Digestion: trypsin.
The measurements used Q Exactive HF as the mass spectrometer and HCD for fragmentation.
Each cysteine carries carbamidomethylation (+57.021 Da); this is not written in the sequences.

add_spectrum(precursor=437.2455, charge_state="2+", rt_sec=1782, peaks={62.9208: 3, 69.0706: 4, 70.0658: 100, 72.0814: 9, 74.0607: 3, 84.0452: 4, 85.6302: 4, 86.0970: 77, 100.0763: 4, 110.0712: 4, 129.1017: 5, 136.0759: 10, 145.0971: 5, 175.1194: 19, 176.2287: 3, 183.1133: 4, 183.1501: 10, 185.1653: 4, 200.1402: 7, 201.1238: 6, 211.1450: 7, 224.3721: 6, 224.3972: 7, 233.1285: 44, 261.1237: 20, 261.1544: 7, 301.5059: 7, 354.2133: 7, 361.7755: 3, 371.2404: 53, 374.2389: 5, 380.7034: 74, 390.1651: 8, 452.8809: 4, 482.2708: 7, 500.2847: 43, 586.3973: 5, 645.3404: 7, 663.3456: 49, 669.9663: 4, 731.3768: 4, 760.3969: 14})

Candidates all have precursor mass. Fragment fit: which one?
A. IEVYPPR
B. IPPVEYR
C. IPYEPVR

C

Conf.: 99%
Interpreted peaks: 70.0658 is imm P; 72.0814 is imm V; 84.0452 is imm E-H2O; 86.0970 is imm L/I; 136.0759 is imm Y; 175.1194 is y1; 183.1501 is a2; 211.1450 is b2; 233.1285 is internal-PY-CO; 261.1237 is internal-PY; 354.2133 is y3-NH3; 371.2404 is y3; 380.7034 is y6++; 390.1651 is internal-PYE; 482.2708 is y4-H2O; 500.2847 is y4; 645.3404 is y5-H2O; 663.3456 is y5; 760.3969 is y6